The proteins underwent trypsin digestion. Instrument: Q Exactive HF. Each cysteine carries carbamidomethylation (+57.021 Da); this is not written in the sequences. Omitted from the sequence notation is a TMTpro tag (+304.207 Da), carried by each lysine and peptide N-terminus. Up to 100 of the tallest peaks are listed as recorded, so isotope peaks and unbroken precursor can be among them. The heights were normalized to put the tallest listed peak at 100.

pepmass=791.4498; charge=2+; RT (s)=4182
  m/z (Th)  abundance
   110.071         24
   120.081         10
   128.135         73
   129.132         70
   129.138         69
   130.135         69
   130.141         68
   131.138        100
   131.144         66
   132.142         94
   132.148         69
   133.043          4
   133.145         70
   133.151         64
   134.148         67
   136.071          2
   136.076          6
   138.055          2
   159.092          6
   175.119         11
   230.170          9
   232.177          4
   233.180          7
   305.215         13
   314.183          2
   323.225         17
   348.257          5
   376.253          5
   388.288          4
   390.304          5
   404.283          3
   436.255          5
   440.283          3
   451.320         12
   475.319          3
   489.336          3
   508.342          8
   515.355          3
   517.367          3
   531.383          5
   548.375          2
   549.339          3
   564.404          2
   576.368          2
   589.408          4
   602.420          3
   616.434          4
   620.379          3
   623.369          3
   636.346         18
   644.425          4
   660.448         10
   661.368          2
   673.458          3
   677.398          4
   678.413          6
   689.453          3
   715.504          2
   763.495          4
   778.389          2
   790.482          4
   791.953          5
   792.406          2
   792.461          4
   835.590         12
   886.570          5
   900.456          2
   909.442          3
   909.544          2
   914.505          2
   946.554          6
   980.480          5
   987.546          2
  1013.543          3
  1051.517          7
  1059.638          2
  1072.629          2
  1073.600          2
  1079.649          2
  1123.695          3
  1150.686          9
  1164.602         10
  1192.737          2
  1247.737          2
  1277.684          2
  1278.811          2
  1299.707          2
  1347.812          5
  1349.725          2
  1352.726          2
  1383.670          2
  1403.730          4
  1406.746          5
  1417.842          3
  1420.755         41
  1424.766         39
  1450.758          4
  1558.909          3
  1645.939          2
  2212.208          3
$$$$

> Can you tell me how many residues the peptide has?
It contains 12 residues.

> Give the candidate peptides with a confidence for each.
LLAAGTDLYGQR
Confidence: 99%

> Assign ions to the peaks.
175.119: y1 +R
636.346: y5
909.442: y8 +GTD
980.480: y9 +A
1051.517: y10 +A
1164.602: y11 +L
531.383: b2 +LL
602.420: b3 +A
673.458: b4 +A
946.554: b7 +GTD
1059.638: b8 +L
390.304: a1
136.076: Imm-Y
305.215: tag ion
128.135: tag reporter
129.132: tag reporter
129.138: tag reporter
130.135: tag reporter
130.141: tag reporter
131.138: tag reporter
131.144: tag reporter
132.142: tag reporter
132.148: tag reporter
133.145: tag reporter
133.151: tag reporter
134.148: tag reporter